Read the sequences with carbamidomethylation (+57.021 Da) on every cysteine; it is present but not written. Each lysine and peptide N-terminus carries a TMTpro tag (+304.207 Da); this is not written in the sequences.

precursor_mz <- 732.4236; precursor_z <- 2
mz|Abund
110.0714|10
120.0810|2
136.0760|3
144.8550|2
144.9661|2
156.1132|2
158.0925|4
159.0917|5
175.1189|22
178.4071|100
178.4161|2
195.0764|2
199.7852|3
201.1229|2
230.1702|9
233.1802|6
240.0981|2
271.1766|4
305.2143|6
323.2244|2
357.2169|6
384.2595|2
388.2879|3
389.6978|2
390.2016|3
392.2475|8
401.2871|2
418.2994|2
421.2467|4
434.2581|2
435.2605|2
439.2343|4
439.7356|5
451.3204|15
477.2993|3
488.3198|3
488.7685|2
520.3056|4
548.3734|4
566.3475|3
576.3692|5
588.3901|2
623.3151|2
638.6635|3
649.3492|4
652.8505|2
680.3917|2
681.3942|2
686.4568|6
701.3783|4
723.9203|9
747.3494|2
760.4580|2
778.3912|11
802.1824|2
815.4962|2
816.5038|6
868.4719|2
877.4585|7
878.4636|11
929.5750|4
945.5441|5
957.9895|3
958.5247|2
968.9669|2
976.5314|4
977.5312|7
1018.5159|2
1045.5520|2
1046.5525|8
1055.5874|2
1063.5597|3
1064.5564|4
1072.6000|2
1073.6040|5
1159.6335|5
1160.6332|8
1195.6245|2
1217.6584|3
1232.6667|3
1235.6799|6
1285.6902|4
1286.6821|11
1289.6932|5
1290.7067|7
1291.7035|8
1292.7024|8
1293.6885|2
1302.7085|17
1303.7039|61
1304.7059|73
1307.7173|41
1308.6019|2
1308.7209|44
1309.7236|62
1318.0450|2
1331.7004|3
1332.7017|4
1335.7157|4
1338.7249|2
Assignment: SQEEVVSLLR (90%)
Modified residues: only the fixed ones; Molecular formula: C57[13C]7H111N15[15N]2O21; Precursor mass error: +0.7 ppm; Share of listed intensity explained: 13%; Bond coverage: 8 of 9; Protein: Partitioning defective 3 homolog (PARD3, Q8TEW0); Location: 523-532; Organism: Homo sapiens; Precursor neutral mass: 1462.833 Da
Fragment matches: 175.1189 (y(1)+) | 778.3912 (b(4)+) | 392.2475 (b(1)+) | 877.4585 (b(5)+) | 305.2143 (tag ion) | 686.4568 (y(6)+) | 520.3056 (b(2)+) | 976.5314 (b(6)+) | 649.3492 (b(3)+) | 1064.5564 (b(7)+ iso1) | 271.1766 (y(2)-NH3+) | 158.0925 (y(1)-NH3+) | 488.3198 (y(4)+) | 1063.5597 (b(7)+) | 1045.5520 (b(7)-H2O+) | 815.4962 (y(7)+) | 1072.6000 (y(9)+) | 401.2871 (y(3)+) | 384.2595 (y(3)-NH3+) | 958.5247 (b(6)-H2O+)

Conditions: In terms of species, the sample is from Homo sapiens. Digestion enzyme: trypsin. Spectra were acquired by HCD fragmentation; the instrument was Orbitrap Fusion Lumos.